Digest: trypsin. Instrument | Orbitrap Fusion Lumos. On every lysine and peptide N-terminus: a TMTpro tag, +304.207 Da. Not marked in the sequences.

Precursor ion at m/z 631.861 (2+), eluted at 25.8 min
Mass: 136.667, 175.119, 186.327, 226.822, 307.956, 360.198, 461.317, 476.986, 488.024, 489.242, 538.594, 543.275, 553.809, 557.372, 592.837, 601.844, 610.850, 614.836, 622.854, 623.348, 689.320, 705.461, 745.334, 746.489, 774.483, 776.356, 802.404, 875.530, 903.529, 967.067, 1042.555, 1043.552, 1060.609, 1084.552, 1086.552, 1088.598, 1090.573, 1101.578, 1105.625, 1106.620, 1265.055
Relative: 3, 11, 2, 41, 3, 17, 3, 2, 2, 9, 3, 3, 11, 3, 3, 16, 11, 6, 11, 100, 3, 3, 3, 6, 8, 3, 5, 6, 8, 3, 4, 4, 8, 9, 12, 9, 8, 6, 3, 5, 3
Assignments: 175.119 -> y1 +R, 360.198 -> y3 +GQ, 489.242 -> y4 +E, 689.320 -> y6 +AE, 802.404 -> y7 +I, 461.317 -> b1 +R, 774.483 -> b4 +IAE, 903.529 -> b5 +E, 1088.598 -> b7 +GQ, 557.372 -> b2-NH3, 746.489 -> a4, 875.530 -> a5, 1060.609 -> a7, 622.854 -> prec-H2O++, 623.348 -> prec-NH3++
Proposed peptide: RIAEEGQR
Probability correct: 0.95
Lower-ranked matches: nothing close
Modified residues: only the fixed ones
Formula: C46[13C]7H92N16[15N]2O17
Calculated mass: 1261.7063 Da
Matched intensity: 55%
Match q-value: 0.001
Observed mass: 1261.707 Da
Residues the ladder does not order: A3-E4, G6-Q7